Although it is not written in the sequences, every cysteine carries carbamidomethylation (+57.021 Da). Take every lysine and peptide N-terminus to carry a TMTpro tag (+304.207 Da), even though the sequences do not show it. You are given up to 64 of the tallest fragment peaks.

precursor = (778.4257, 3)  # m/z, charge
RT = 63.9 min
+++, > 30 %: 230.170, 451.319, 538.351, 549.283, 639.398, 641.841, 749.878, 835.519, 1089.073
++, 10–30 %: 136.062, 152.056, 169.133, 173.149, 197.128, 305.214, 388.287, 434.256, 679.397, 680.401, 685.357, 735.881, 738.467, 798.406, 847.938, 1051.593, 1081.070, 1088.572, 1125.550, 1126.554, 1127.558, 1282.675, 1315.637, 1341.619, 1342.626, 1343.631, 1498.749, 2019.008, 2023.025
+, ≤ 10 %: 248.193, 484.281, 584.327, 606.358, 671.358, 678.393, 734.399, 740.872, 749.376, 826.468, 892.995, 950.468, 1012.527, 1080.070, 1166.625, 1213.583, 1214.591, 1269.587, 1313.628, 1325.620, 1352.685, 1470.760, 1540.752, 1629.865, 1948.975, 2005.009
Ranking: {"EDKGEDSEPVTSK": "99%"}
Mods: only the fixed ones
Formula: C81[13C]21H168N18[15N]6O36
Protein match: Protein enabled homolog (ENAH, Q8N8S7)
Residues: 471-483
Organism: Homo sapiens
Measured neutral mass: 2332.255 Da
Stretches of unproven order: G4-E5
Fragment assignments:
835.519 y5
639.398 y3
538.351 y2
641.841 b6++
749.878 b8++
549.283 b2
451.319 y1
305.214 intact tag
1051.593 y7
169.133 int PV-CO
434.256 b1
798.406 b9++
685.357 b7++
738.467 y4
1498.749 b8
1282.675 b6
847.938 b10++
197.128 int PV
1166.625 y8
892.995 y11++
740.872 b8-H2O++
1352.685 y10
584.327 b5++
734.399 int DKGE
1470.760 a8

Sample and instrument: The specimen is from Homo sapiens. Proteolysis was carried out with trypsin. MS instrument: Orbitrap Exploris 480 | fragmentation: HCD.